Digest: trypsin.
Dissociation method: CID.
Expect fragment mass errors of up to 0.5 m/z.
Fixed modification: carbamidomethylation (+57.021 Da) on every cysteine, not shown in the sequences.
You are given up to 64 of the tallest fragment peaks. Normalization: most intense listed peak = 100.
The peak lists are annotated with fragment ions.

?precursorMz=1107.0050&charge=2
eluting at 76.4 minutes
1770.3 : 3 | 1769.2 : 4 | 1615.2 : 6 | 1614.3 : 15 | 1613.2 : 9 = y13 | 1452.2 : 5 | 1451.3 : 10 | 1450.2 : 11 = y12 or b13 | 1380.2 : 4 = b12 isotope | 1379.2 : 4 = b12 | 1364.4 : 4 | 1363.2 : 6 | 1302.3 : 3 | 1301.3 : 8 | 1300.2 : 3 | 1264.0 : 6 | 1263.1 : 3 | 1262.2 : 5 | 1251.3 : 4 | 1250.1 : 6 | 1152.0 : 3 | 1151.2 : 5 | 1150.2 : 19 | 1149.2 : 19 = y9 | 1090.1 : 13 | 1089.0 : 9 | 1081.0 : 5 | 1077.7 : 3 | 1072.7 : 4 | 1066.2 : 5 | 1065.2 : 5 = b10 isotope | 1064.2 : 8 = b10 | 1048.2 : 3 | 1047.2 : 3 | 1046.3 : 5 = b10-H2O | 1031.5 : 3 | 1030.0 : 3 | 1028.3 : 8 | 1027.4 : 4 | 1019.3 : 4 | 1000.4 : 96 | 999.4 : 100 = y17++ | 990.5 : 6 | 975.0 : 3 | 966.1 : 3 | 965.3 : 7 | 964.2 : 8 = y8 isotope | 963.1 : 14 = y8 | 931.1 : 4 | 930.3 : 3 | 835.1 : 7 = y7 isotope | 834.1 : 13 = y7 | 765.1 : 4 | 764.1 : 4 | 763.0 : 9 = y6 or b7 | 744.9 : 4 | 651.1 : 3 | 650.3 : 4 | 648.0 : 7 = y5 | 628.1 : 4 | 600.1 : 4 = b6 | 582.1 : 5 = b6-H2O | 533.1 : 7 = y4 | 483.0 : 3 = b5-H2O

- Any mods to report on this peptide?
  Negative.

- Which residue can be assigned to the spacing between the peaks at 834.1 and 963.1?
  The observed gap, 129.0, agrees with the residue mass of glutamate (E), 129.0.

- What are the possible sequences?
  SQPMGVYSTLWEADDWATR, almost certain, 99%

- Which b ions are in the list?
  b6, b10 and b12.